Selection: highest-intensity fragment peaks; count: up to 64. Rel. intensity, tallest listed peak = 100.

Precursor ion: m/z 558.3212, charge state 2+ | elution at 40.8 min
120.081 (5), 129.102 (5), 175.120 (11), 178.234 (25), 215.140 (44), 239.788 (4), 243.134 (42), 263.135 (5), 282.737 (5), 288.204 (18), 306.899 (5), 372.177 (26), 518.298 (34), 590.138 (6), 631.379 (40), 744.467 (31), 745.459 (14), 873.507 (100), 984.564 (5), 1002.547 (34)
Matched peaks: 175.120 [y1]; 288.204 [y2]; 518.298 [y4]; 631.379 [y5]; 744.467 [y6]; 873.507 [y7]; 1002.547 [y8]; 243.134 [b2]; 372.177 [b3]; 215.140 [a2]
Plausible peptides:
  IEELITELR (prob. 99%)
Modified residues: none | Elemental formula: C49H86N12O17 | Monoisotopic mass: 1114.6234 Da | Share of listed intensity explained: 83% | Bonds covered: 7 of 8

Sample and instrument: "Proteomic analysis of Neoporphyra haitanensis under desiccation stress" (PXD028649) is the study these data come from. The sample was obtained from Pyropia haitanensis. Recorded for this sample: material: thalli; treatment: hydrated (control). Proteolysis was carried out with trypsin. Setup: Orbitrap Fusion Lumos, HCD.